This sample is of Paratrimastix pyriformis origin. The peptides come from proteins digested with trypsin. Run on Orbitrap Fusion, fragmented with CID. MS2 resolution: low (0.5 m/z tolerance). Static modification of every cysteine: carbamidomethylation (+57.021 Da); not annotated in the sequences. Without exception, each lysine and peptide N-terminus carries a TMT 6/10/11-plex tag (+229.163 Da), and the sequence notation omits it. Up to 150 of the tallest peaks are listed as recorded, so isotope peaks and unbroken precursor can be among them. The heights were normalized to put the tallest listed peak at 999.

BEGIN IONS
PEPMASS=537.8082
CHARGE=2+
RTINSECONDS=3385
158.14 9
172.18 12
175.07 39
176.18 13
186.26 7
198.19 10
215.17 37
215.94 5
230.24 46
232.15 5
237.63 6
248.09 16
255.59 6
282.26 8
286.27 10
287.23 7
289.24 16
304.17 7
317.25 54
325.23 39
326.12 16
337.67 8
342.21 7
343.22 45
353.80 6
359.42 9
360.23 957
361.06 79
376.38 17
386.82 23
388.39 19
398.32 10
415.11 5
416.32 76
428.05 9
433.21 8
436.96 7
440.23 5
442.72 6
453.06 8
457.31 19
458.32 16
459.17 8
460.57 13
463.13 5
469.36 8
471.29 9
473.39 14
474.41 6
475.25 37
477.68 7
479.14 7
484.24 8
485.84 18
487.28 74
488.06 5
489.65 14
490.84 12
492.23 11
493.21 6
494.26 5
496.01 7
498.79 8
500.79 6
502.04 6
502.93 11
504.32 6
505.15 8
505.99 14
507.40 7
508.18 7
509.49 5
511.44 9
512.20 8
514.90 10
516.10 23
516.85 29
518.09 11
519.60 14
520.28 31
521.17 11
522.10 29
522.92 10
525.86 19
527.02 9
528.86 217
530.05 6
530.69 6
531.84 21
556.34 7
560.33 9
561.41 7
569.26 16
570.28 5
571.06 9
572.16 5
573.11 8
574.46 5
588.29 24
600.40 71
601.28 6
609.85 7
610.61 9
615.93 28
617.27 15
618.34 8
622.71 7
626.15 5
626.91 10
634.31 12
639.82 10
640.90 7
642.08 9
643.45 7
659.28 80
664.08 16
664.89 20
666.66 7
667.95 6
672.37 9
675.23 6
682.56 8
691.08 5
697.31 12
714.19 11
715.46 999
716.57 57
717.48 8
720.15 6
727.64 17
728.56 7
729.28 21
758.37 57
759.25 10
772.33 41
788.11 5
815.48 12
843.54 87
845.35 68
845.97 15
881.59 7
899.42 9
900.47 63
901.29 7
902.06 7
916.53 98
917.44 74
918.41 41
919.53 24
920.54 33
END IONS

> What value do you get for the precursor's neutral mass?
Computed: 1073.602 Da. Method: (m/z − 1.00728) × 2.

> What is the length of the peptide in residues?
Residues: 9.

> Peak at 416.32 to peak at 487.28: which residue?
For a gap of 70.96, the match is alanine (A), with residue mass 71.04.

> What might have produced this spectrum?
#1 SVALDGAGR (confident)

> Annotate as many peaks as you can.
y(1) (175.07), y(2)-NH3 (215.17), b(1) (317.25), y(4)-NH3 (343.22), y(4) (360.23), y(4) iso1 (361.06), b(2) (416.32), y(5) (475.25), b(3) (487.28), parent-H2O²⁺ (528.86), y(6) (588.29), b(4) (600.40), b(4) iso1 (601.28), y(7) (659.28), b(5) (715.46), b(5) iso1 (716.57), y(8) (758.37), y(8) iso1 (759.25), b(6) (772.33), b(7) (843.54), b(8) (900.47), b(8) iso1 (901.29)

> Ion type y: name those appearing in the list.
y1, y4, y5, y6, y7 and y8.

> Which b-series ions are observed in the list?
b1, b2, b3, b4, b5, b6, b7 and b8.

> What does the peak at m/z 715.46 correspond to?
m/z 715.46 is labelled b(5), which refers to the first 5 residues (SVALD), charge 1+.

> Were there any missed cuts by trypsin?
No missed cleavages.